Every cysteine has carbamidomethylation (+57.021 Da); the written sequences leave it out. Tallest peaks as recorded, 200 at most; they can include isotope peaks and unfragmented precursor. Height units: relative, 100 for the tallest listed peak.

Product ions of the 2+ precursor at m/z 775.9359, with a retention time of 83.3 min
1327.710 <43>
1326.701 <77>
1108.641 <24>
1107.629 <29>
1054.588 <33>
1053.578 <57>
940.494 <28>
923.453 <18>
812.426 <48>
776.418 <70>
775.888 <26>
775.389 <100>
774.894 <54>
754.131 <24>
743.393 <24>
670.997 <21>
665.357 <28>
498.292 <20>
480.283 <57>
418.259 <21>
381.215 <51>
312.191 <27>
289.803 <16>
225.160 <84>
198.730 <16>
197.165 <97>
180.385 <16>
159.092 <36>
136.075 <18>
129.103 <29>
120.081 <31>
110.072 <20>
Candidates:
1. [+26.0157]-VVSSVLQFGNISFK, 0.85
Precursor mass error: +4.4 ppm; Explained intensity: 59%; Backbone bonds with an ion: 7 of 13; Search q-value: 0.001; Protein match: Myosin-10 (MYH10, P35580); Organism: Homo sapiens
What each peak is: [(120.081, "immonium F"), (129.103, "y1-H2O"), (197.165, "a2"), (225.160, "b2"), (312.191, "b3"), (381.215, "y3"), (480.283, "b5-H2O"), (498.292, "b5"), (665.357, "y6"), (812.426, "y7"), (923.453, "y8-NH3"), (940.494, "y8"), (1053.578, "y9"), (1054.588, "y9 isotope"), (1326.701, "y12"), (1327.710, "y12 isotope")]

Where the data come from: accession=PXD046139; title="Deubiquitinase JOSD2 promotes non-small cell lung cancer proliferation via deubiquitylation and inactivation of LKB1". Species sampled: Homo sapiens. Recorded for this sample: material: cell lysate affinity pull-down. Digestion: trypsin. Fragmentation was carried out by HCD, with Q Exactive Plus as the instrument.